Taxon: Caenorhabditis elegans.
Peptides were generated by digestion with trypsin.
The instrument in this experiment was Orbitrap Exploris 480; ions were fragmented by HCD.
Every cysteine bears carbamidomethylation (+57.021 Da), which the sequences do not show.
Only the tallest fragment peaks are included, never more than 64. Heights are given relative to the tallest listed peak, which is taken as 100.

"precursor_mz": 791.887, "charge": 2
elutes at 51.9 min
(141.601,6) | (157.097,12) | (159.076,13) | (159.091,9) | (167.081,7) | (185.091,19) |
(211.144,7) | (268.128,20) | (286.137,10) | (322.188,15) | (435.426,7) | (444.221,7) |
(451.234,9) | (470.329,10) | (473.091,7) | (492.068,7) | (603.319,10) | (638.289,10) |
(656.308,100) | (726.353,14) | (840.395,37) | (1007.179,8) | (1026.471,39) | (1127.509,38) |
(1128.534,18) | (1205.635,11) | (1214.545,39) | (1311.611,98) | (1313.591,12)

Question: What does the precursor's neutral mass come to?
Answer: 1581.759 Da, calculated as (m/z − 1.00728) × 2.

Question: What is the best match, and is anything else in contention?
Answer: TGIPSTWNFQEFR, almost certain, 99%

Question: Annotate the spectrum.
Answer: 157.097: int PS-28; 159.076: b2; 159.091: imm W; 167.081: int PS-18; 185.091: int PS; 211.144: int IP; 268.128: int PST-18; 286.137: int PST; 322.188: y2; 451.234: y3; 656.308: y10^2+; 726.353: y5; 840.395: y6; 1026.471: y7; 1127.509: y8; 1214.545: y9; 1311.611: y10

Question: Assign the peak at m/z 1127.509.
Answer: The ion at m/z 1127.509 is y8, corresponding to the last 8 residues (TWNFQEFR), charge 1+.